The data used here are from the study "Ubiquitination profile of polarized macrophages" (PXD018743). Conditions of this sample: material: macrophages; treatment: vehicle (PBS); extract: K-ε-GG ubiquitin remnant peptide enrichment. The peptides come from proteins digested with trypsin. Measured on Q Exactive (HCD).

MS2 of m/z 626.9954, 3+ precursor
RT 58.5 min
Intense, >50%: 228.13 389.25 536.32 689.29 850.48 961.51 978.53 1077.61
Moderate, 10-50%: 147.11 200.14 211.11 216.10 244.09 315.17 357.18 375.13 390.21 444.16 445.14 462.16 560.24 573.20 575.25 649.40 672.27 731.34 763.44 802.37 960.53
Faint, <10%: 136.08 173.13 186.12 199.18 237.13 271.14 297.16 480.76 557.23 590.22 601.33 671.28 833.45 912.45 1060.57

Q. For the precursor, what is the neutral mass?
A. Neutral mass = 3 × (m/z − 1.00728) = 1877.964 Da.

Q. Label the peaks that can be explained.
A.
y6: 850.48
y8: 1077.61
y3: 536.32
b2: 228.13
y2: 389.25
y7: 978.53
y7-17: 961.51
b6: 689.29
int NE: 244.09
int SMNE: 462.16
b2-17: 211.11
y4: 649.40
y5: 763.44
b7: 802.37
y1: 147.11
int NEI: 357.18
int FK[GG]: 390.21
int MNE: 375.13
b3: 315.17
int QS: 216.10
b5: 560.24
y7-18: 960.53
b6-17: 672.27
a2: 200.14
y6-17: 833.45
y7-18^2: 480.76
y8-17: 1060.57
b6-18: 671.28
b3-18: 297.16

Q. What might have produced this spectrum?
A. VQSMNEIVQSNLFK[GG]K
Conf.: secure, 99%